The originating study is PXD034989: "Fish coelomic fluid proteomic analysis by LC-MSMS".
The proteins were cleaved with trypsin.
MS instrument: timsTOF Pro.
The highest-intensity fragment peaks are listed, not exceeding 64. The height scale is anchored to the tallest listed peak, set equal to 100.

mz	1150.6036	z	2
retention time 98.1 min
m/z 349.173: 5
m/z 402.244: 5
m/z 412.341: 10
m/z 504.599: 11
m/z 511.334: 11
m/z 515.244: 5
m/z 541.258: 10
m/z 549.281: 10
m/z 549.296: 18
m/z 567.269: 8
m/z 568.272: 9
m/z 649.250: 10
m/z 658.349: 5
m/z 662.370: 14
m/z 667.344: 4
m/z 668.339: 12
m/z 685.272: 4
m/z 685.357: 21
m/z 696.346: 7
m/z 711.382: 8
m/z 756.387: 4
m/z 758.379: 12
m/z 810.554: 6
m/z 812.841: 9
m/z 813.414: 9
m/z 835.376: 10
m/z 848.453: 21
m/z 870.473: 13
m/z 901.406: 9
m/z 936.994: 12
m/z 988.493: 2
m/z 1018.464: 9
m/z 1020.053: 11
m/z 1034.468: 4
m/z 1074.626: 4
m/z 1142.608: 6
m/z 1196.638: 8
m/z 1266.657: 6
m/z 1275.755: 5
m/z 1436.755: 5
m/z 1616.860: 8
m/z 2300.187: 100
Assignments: 349.173: y3, 515.244: b6, 549.281: y5, 568.272: b7-H2O, 662.370: y6, 667.344: b8-H2O, 685.357: b8, 756.387: b9, 848.453: y7, 1074.626: y9
Best match: TGDGLAAVALNDGALLWITVSDK [highly likely]
Modifications: none; Elemental formula: C102H166N26O34; Calculated mass: 2299.2060 Da; Error: -5.8 ppm; Cleavages seen: 8 of 22; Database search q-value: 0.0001; Protein match: Very low-density lipoprotein receptor-like (lrp13, A0A8C9ZWA4); Neutral mass: 2299.193 Da; Order not fixed by the main ion series: T1-A6, A7-V8, L10-A14, T19-V20, S21-K23